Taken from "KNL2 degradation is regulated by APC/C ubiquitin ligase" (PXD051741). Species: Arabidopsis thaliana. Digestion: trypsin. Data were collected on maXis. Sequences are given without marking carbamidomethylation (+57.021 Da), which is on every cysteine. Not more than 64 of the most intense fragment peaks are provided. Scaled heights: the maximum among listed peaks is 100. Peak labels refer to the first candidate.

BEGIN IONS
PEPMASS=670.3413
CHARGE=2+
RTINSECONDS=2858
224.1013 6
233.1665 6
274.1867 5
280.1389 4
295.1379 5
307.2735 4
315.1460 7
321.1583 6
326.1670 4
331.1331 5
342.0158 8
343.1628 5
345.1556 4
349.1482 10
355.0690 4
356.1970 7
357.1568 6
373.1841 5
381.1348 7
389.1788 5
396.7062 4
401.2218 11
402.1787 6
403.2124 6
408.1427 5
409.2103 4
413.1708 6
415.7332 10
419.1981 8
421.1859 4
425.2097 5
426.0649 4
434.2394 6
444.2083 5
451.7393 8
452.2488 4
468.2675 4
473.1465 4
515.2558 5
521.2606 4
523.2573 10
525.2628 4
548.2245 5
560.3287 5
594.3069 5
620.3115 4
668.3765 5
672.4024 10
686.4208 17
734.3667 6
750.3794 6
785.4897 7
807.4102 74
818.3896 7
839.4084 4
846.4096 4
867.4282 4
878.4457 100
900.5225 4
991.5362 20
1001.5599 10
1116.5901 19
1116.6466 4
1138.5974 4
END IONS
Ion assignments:
b4 349.1482
y3-NH3 419.1981
b6-H2O 515.2558
y4 523.2573
y6 750.3794
y7 807.4102
y8 878.4457
y9 991.5362
y10 1138.5974
Interpretation: GGSFLAGNLSFNR
Reliability: confident, 99%
PTMs: none
Calculated mass: 1338.6680 Da
Share of listed intensity explained: 42%
Cleavages seen: 6 of 12
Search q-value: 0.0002
Measured neutral mass: 1338.668 Da